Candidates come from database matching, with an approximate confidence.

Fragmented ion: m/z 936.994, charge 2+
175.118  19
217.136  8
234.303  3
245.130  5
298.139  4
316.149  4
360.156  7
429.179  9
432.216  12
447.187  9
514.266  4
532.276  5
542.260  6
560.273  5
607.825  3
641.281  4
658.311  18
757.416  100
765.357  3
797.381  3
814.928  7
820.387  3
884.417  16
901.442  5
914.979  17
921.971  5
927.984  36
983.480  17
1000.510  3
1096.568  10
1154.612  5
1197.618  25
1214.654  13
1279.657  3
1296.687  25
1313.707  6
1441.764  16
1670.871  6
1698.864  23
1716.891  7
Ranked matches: {"MLDSIVTLVSRPEQER": "99%"}
Formula: C79H137N23O27S
Neutral mass: 1871.973 Da
Stretches of unproven order: M1-L2, T7-L8, S10-R11, P12-E13, Q14-E15
Labelled peaks: y13++ 757.416, p-H2O++ 927.984, y10-NH3 1197.618, y11-NH3 1296.687, b15 1698.864, y1 175.118, y5 658.311, y8-NH3 983.480, b13 1441.764, y7-NH3 884.417, y3 432.216, y9-NH3 1096.568, b4 447.187, b4-H2O 429.179, a2 217.136, b3 360.156, y14++ 814.928, y11 1313.707, a15 1670.871, b5-H2O 542.260, b5 560.273, b2 245.130, a5 532.276, y7 901.442, y5-NH3 641.281, internal LDS-H2O 298.139, internal LDS 316.149, y6-NH3 797.381, y10++ 607.825, y8 1000.510

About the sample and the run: The sample analysed here came from Arabidopsis thaliana. The digesting enzyme was trypsin.